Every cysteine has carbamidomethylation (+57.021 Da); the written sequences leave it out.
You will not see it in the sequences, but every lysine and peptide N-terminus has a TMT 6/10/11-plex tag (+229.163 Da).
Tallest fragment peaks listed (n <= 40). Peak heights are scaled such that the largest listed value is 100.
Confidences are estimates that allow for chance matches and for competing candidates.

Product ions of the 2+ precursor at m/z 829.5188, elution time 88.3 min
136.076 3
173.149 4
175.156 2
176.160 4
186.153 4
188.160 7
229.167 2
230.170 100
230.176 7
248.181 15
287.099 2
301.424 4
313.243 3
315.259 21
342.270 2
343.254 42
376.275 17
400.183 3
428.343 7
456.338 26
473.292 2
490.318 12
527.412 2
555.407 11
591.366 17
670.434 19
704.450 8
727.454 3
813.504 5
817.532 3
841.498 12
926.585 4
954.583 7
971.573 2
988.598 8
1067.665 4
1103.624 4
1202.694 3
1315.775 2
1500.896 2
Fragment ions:
376.275  y1
490.318  y2
591.366  y3
704.450  y4
817.532  y5
988.598  y7
1103.624  y8
1202.694  y9
1315.775  y10
343.254  b1
456.338  b2
555.407  b3
670.434  b4
727.454  b5
841.498  b6
954.583  b7
1067.665  b8
473.292  y2-NH3
971.573  y7-NH3
315.259  a1
428.343  a2
527.412  a3
813.504  a6
926.585  a7
287.099  internal DGN
400.183  internal DGNL
230.170  whole tag
Best hit: LIVDGNLLTNK [high]
Share of listed intensity explained: 85%
Bonds covered: 10 of 10
Organism: Mus musculus
Neutral mass: 1657.023 Da

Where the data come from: Taxon: Mus musculus. Sample details: run type: fraction series; material: hippocampus; time: 12 months of age; extract: RIPA-insoluble fraction (8 M urea, 2% SDS); tmt mix: wild type and N40K transgenic; fraction: 29. Digest: trypsin. The instrument was Q Exactive HF, and the fragmentation method was HCD.